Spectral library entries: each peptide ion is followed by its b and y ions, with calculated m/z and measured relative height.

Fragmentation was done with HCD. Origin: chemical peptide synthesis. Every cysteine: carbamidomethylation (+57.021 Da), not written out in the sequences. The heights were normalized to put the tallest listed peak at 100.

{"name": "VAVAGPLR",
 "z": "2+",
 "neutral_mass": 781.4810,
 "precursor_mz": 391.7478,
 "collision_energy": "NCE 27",
 "ms2": [
  {"mz": 171.113, "intensity": 66, "ann": "b2"},
  {"mz": 175.119, "intensity": 6, "ann": "y1"},
  {"mz": 221.642, "intensity": 1, "ann": "y4++"},
  {"mz": 257.161, "intensity": 1, "ann": "y5++"},
  {"mz": 270.181, "intensity": 14, "ann": "b3"},
  {"mz": 288.203, "intensity": 1, "ann": "y2"},
  {"mz": 306.695, "intensity": 5, "ann": "y6++"},
  {"mz": 341.218, "intensity": 1, "ann": "b4"},
  {"mz": 342.214, "intensity": 1, "ann": "y7++"},
  {"mz": 385.256, "intensity": 7, "ann": "y3"},
  {"mz": 398.240, "intensity": 1, "ann": "b5"},
  {"mz": 442.277, "intensity": 57, "ann": "y4"},
  {"mz": 513.314, "intensity": 100, "ann": "y5"},
  {"mz": 612.383, "intensity": 78, "ann": "y6"},
  {"mz": 683.420, "intensity": 36, "ann": "y7"}
]}

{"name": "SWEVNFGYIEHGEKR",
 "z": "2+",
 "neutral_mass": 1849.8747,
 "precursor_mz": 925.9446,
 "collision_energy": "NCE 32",
 "ms2": [
  {"mz": 175.119, "intensity": 25, "ann": "y1"},
  {"mz": 274.119, "intensity": 100, "ann": "b2"},
  {"mz": 303.214, "intensity": 29, "ann": "y2"},
  {"mz": 403.161, "intensity": 76, "ann": "b3"},
  {"mz": 432.257, "intensity": 4, "ann": "y3"},
  {"mz": 489.278, "intensity": 22, "ann": "y4"},
  {"mz": 502.230, "intensity": 12, "ann": "b4"},
  {"mz": 544.778, "intensity": 5, "ann": "y9++"},
  {"mz": 616.273, "intensity": 4, "ann": "b5"},
  {"mz": 618.312, "intensity": 9, "ann": "y10++"},
  {"mz": 626.337, "intensity": 39, "ann": "y5"},
  {"mz": 675.333, "intensity": 14, "ann": "y11++"},
  {"mz": 724.868, "intensity": 21, "ann": "y12++"},
  {"mz": 755.379, "intensity": 30, "ann": "y6"},
  {"mz": 763.341, "intensity": 6, "ann": "b6"},
  {"mz": 789.389, "intensity": 10, "ann": "y13++"},
  {"mz": 820.362, "intensity": 2, "ann": "b7"},
  {"mz": 868.464, "intensity": 30, "ann": "y7"},
  {"mz": 882.429, "intensity": 3, "ann": "y14++"},
  {"mz": 1031.527, "intensity": 19, "ann": "y8"},
  {"mz": 1088.548, "intensity": 75, "ann": "y9"},
  {"mz": 1235.617, "intensity": 38, "ann": "y10"},
  {"mz": 1349.660, "intensity": 56, "ann": "y11"},
  {"mz": 1362.611, "intensity": 5, "ann": "b11"},
  {"mz": 1448.728, "intensity": 21, "ann": "y12"},
  {"mz": 1548.675, "intensity": 2, "ann": "b13"},
  {"mz": 1577.771, "intensity": 9, "ann": "y13"},
  {"mz": 1676.770, "intensity": 2, "ann": "b14"}
]}

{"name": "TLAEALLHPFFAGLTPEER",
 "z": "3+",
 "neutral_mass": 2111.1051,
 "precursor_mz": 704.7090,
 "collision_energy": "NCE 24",
 "ms2": [
  {"mz": 215.139, "intensity": 38, "ann": "b2"},
  {"mz": 265.632, "intensity": 5, "ann": "y4++"},
  {"mz": 286.176, "intensity": 10, "ann": "b3"},
  {"mz": 304.162, "intensity": 3, "ann": "y2"},
  {"mz": 415.219, "intensity": 4, "ann": "b4"},
  {"mz": 530.257, "intensity": 15, "ann": "y4"},
  {"mz": 631.305, "intensity": 8, "ann": "y5"},
  {"mz": 632.322, "intensity": 6, "ann": "y11++"},
  {"mz": 684.869, "intensity": 5, "ann": "b13++"},
  {"mz": 700.852, "intensity": 6, "ann": "y12++"},
  {"mz": 744.389, "intensity": 3, "ann": "y6"},
  {"mz": 757.394, "intensity": 5, "ann": "y13++"},
  {"mz": 791.935, "intensity": 3, "ann": "b15++"},
  {"mz": 801.410, "intensity": 10, "ann": "y7"},
  {"mz": 813.936, "intensity": 7, "ann": "y14++"},
  {"mz": 849.454, "intensity": 23, "ann": "y15++"},
  {"mz": 872.447, "intensity": 4, "ann": "y8"},
  {"mz": 913.975, "intensity": 21, "ann": "y16++"},
  {"mz": 949.494, "intensity": 100, "ann": "y17++"},
  {"mz": 1263.637, "intensity": 8, "ann": "y11"},
  {"mz": 1368.731, "intensity": 4, "ann": "b13"}
]}